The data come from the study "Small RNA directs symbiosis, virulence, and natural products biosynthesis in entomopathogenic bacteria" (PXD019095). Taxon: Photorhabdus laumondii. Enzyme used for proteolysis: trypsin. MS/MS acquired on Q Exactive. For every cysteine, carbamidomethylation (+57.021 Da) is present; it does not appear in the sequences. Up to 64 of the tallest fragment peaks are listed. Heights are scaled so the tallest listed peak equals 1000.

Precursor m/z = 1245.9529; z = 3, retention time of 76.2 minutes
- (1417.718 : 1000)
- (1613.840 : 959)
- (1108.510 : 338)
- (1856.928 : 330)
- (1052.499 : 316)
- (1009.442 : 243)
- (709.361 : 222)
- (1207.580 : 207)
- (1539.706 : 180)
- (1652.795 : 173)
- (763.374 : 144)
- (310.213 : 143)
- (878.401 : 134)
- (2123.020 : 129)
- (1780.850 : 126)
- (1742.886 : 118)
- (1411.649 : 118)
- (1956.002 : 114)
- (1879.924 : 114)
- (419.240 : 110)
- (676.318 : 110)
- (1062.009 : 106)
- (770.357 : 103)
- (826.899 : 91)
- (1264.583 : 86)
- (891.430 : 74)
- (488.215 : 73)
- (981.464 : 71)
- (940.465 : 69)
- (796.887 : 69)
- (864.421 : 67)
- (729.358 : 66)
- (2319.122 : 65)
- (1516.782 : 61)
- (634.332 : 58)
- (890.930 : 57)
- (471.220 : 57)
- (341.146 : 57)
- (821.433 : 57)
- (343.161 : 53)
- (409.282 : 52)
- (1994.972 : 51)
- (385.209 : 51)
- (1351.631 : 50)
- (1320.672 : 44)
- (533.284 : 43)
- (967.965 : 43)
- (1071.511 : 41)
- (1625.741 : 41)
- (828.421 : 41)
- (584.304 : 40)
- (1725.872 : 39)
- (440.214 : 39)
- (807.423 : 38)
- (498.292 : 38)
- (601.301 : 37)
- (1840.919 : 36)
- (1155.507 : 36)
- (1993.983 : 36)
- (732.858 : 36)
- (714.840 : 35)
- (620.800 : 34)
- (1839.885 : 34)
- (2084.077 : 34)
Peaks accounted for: 419.240 y3; 533.284 y4; 634.332 y5; 763.374 y6; 878.401 y7; 1009.442 y8; 1108.510 y9; 1207.580 y10; 1320.672 y11; 1417.718 y12; 709.361 y12++; 1516.782 y13; 1613.840 y14; 807.423 y14++; 1742.886 y15; 1856.928 y16; 1956.002 y17; 1725.872 y29++; 385.209 b4; 498.292 b5; 821.433 b7; 981.464 b8; 1052.499 b9; 1264.583 b11; 1411.649 b12; 1539.706 b13; 770.357 b13++; 1652.795 b14; 826.899 b14++; 1780.850 b15; 890.930 b15++; 1879.924 b16; 940.465 b16++; 2123.020 b18; 1062.009 b18++; 2319.122 b20; 1839.885 y16-NH3; 310.213 int(PVL); 341.146 int(NEP); 343.161 int(VNE); 409.282 int(VPLV); 440.214 int(VNEP); 471.220 int(QVNE); 488.215 int(PDFQ); 601.301 int(PDFQL); 729.358 int(PDFQLQ); 891.430 b15++ 13C
Proposed peptides:
  STPVLWHCAPDFQLQVNEPVPLVVMDETNPFR, 0.99
Formula: C169H255N43O49S2
Theoretical neutral mass: 3734.8225 Da
Backbone bonds with an ion: 25 of 31
Protein: Transcriptional regulator LrhA (lrhA, A0A6L9JNX2)
Location: 168-199
Order not shown by the fragments: S1-P3, W6-H7, P10-D11, P30-R32